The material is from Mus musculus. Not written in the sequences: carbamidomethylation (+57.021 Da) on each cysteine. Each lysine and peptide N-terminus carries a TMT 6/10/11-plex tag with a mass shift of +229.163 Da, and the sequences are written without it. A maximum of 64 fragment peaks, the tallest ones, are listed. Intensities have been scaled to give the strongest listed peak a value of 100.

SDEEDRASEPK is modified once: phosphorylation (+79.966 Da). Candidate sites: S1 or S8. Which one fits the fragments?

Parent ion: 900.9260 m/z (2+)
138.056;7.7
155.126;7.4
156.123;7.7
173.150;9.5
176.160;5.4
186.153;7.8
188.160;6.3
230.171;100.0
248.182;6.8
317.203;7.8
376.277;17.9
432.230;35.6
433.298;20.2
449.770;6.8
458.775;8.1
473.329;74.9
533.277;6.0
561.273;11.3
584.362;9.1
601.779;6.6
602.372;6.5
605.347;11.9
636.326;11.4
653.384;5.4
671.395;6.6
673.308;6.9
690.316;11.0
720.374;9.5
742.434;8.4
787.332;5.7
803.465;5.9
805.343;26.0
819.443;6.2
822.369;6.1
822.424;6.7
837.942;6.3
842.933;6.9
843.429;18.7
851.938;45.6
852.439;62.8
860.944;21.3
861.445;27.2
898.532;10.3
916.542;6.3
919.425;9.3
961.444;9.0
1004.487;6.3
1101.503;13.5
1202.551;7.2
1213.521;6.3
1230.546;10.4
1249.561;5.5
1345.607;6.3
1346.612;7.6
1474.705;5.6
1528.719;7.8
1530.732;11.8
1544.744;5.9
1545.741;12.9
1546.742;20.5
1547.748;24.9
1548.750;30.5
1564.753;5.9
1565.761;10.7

Modification site S8, peptide SDEEDRAS[Phospho]EPK. S8, not S1, is consistent with b(2) at 432.230, b(3) at 561.273 and b(5) at 805.343.

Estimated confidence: confident
Fragment annotation: 230.171 tag ion, 317.203 b(1), 376.277 y(1), 432.230 b(2), 449.770 y(6)-H3PO4^2, 473.329 y(2), 533.277 a(3), 561.273 b(3), 584.362 y(3)-H2O, 602.372 y(3), 636.326 y(9)-H3PO4^2, 671.395 y(4)-H3PO4, 690.316 b(4), 742.434 y(5)-H3PO4, 787.332 b(5)-H2O, 805.343 b(5), 851.938 parent-H3PO4^2, 852.439 parent-H3PO4^2 iso1, 898.532 y(6)-H3PO4, 961.444 b(6), 1101.503 b(8)-H3PO4, 1230.546 b(9)-H3PO4